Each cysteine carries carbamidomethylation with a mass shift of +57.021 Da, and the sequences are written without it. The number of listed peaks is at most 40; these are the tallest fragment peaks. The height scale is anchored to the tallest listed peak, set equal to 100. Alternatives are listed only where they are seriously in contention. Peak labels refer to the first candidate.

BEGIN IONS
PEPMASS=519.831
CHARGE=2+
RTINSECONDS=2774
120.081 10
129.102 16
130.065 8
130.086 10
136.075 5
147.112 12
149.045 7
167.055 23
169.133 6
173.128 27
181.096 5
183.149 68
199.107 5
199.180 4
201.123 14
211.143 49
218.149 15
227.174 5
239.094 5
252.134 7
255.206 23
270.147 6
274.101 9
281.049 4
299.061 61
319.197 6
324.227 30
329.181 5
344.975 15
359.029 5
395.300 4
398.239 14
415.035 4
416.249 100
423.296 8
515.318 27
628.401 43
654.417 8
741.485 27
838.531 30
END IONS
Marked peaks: y1 +K (147.112) | y2 +A (218.149) | y3 +T (319.197) | y4 +P (416.249) | y5 +V (515.318) | y6 +I (628.401) | y7 +L (741.485) | y8 +P (838.531) | b2 +VT (201.123) | y1-H2O (129.102) | y1-NH3 (130.086) | y4-H2O (398.239) | a2 (173.128) | int TP-H2O (181.096) | int PL-CO (183.149) | int TP (199.107) | int LI-CO (199.180) | int PL (211.143) | int LI (227.174) | int PTA-H2O (252.134) | int PTA (270.147) | int PLI (324.227) | int PLIV (423.296)
Best match: VTPLIVPTAK
Probability correct: 0.99
Calculated mass: 1037.6485 Da; Bond coverage: 8 of 9; Protein: Uncharacterized protein (HMPREF9195_00544, A0AA87NTT5); Measured neutral mass: 1037.647 Da

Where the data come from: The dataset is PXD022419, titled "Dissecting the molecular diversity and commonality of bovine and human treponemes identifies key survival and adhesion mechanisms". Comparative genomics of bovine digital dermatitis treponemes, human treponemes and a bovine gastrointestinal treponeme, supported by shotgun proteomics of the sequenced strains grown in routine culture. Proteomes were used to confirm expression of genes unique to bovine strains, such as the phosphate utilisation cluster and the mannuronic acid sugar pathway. Recorded for this sample: material: cell pellet. Peptides were produced with trypsin as the protease. Instrument = Q Exactive.